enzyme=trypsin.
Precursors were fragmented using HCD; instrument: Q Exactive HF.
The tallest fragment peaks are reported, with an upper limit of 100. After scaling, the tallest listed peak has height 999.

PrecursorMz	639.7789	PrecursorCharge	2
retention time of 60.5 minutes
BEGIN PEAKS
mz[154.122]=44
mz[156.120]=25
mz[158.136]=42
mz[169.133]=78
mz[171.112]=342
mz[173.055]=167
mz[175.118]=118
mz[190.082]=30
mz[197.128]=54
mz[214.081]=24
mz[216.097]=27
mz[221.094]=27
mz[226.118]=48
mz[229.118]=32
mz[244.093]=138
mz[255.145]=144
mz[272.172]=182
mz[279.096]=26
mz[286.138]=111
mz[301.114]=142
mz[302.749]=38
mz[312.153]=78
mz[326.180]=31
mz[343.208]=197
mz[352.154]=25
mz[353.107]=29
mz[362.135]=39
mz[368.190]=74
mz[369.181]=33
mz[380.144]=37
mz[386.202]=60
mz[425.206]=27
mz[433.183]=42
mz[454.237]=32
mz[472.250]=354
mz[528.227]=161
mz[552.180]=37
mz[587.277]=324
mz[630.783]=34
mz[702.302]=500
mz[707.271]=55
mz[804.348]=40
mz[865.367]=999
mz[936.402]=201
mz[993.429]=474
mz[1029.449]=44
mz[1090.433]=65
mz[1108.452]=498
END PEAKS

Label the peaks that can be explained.
y1 = 175.118 | y2 = 272.172 | y3 = 343.208 | y4 = 472.250 | y5 = 587.277 | y6 = 702.302 | y7 = 865.367 | y7²⁺ = 433.183 | y8 = 936.402 | y9 = 993.429 | y10 = 1108.452 | b2 = 171.112 | b3 = 286.138 | y2-NH3 = 255.145 | y3-NH3 = 326.180 | y4-H2O = 454.237 | y10-H2O = 1090.433 | int(DG) = 173.055 | int(LD) = 229.118 | int(DGA) = 244.093 | int(YD) = 279.096

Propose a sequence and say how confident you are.
1. GLDGAYDDEAPR, very high